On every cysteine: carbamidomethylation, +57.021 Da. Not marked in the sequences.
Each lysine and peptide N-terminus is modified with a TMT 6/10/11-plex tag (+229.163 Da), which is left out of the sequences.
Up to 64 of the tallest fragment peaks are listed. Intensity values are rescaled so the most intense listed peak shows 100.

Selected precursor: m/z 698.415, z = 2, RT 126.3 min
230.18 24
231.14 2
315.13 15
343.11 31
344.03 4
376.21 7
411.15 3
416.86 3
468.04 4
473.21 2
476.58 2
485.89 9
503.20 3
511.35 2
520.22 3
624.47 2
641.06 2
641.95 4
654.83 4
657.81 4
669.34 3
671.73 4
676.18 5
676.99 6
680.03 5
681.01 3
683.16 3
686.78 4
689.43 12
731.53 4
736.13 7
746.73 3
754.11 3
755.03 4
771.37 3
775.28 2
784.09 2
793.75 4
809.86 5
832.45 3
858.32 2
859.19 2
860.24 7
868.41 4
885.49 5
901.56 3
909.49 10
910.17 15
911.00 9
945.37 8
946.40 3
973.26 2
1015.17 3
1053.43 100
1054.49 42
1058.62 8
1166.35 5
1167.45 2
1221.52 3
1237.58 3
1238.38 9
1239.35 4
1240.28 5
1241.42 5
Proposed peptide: LPATGYLIYR
Chance of being right: 0.99
Competing matches: nothing close
Mods: only the fixed ones | Formula: C64[13C]4H107N14[15N]O16 | Explained intensity: 51% | Backbone bonds with an ion: 7 of 9 | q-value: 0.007 | Protein: Ras and Rab interactor 1 (Rin1, Q921Q7) | Position in protein: 682-691 | Stretches of unproven order: P2-A3, T4-G5
Fragment annotation:
230.18 24 ?
231.14 2 ?
315.13 15 a1
343.11 31 b1
344.03 4 ?
376.21 7 ?
411.15 3 ?
416.86 3 ?
468.04 4 ?
473.21 2 ?
476.58 2 ?
485.89 9 ?
503.20 3 ?
511.35 2 b3
520.22 3 ?
624.47 2 ?
641.06 2 ?
641.95 4 ?
654.83 4 ?
657.81 4 ?
669.34 3 b5
671.73 4 ?
676.18 5 ?
676.99 6 ?
680.03 5 ?
681.01 3 ?
683.16 3 ?
686.78 4 ?
689.43 12 parent-H2O(2+)
731.53 4 ?
736.13 7 ?
746.73 3 ?
754.11 3 ?
755.03 4 ?
771.37 3 ?
775.28 2 ?
784.09 2 ?
793.75 4 ?
809.86 5 ?
832.45 3 b6
858.32 2 ?
859.19 2 ?
860.24 7 ?
868.41 4 y7-NH3
885.49 5 y7
901.56 3 ?
909.49 10 ?
910.17 15 ?
911.00 9 ?
945.37 8 b7
946.40 3 b7 isotope
973.26 2 ?
1015.17 3 ?
1053.43 100 y9
1054.49 42 y9 isotope
1058.62 8 b8
1166.35 5 ?
1167.45 2 ?
1221.52 3 b9
1237.58 3 ?
1238.38 9 ?
1239.35 4 ?
1240.28 5 ?
1241.42 5 ?

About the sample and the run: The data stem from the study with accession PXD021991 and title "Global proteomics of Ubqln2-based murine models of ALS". Organisms in this study: Homo sapiens and Mus musculus. Sample details: material: hippocampus; tmt channels: Ubqln2 knockout and wild type littermates mixed; method: TMT10-plex SPS-MS3, Orbitrap Fusion; fraction: 7. The proteins underwent trypsin digestion. Fragmentation | CID. Expect fragment mass errors of up to 0.5 m/z.